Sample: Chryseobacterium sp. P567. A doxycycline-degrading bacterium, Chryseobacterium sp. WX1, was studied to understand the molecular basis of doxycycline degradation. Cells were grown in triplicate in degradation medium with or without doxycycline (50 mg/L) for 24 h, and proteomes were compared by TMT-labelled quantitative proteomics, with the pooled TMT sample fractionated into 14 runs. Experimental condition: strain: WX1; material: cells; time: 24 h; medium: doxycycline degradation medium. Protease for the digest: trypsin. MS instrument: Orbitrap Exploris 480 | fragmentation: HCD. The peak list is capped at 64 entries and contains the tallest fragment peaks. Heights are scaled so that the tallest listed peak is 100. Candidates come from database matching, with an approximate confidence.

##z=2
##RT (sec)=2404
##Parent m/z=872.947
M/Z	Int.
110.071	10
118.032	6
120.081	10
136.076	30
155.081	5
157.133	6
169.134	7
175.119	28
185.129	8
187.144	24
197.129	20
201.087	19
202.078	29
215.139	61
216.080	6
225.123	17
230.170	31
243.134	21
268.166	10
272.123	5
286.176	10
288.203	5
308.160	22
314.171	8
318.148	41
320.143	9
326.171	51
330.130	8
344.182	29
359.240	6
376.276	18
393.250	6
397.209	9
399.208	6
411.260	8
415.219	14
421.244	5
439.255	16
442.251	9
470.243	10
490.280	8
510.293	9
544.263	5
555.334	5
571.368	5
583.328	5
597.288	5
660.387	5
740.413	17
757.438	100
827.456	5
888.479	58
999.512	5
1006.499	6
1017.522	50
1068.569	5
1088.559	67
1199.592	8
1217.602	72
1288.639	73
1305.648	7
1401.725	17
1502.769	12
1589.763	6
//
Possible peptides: {"EITLAEAEMPGLMAIR": "probable"}
Formula: C75H129N19O24S2
Theoretical neutral mass: 1743.8899 Da
Share of listed intensity explained: 71%
Backbone bonds with an ion: 13 of 15
Order not shown by the fragments: E1-I2, G11-L12
Fragment matches: 155.081 [internal PG], 157.133 [internal LA-CO], 175.119 [y1], 185.129 [internal LA], 201.087 [internal AE], 215.139 [a2], 225.123 [b2-H2O], 243.134 [b2], 268.166 [internal PGL], 272.123 [internal AEA], 286.176 [internal TLA], 288.203 [y2], 314.171 [internal LAE], 326.171 [b3-H2O], 330.130 [internal EAE], 344.182 [b3], 359.240 [y3], 399.208 [internal MPGL], 415.219 [internal TLAE], 439.255 [b4-H2O], 470.243 [internal PGLMA], 490.280 [y4], 510.293 [b5-H2O], 583.328 [internal PGLMAI], 660.387 [y6], 740.413 [y7-NH3], 757.438 [y7], 888.479 [y8], 999.512 [y9-H2O], 1017.522 [y9], 1088.559 [y10], 1199.592 [y11-H2O], 1217.602 [y11], 1288.639 [y12], 1401.725 [y13], 1502.769 [y14]